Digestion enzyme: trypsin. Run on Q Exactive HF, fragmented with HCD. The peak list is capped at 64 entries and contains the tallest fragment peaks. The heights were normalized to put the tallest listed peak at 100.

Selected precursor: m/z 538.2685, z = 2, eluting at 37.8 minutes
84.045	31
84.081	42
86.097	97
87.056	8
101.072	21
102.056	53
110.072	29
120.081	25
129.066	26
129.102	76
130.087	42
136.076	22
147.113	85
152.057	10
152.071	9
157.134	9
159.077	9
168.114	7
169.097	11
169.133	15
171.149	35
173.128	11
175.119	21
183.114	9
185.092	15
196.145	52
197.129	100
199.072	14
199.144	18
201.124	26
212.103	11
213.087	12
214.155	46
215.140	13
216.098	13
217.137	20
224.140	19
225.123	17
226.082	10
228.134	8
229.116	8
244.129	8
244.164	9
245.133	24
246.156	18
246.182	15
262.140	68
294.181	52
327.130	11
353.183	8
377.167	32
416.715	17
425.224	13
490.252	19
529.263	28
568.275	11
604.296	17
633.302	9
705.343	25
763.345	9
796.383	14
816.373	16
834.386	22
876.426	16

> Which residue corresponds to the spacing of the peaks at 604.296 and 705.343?
For a gap of 101.047, the match is threonine (T), with residue mass 101.048.

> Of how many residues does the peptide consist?
Peptide length = 9 residues.

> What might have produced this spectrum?
QIETNLDDK
Posterior probability: 0.99
Runners-up: none in contention

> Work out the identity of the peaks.
  84.05 immonium E-H2O
  84.08 immonium K-NH3
  86.10 immonium L/I
  87.06 immonium N
  101.07 a1
  102.06 immonium E
  129.10 y1-H2O
  130.09 y1-NH3
  147.11 y1
  214.16 a2
  224.14 b2-H2O
  225.12 b2-NH3
  244.13 y2-H2O
  262.14 y2
  353.18 b3-H2O
  377.17 y3
  490.25 y4
  529.26 p-H2O^2
  568.28 b5-H2O
  604.30 y5
  705.34 y6
  796.38 b7-H2O
  816.37 y7-H2O
  834.39 y7

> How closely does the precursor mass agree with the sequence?
That is an error of +2.9 ppm, since the calculated m/z is 538.2669.

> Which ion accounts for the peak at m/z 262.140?
The identity of the m/z 262.140 peak is y2: the last 2 residues (DK), charge 1+.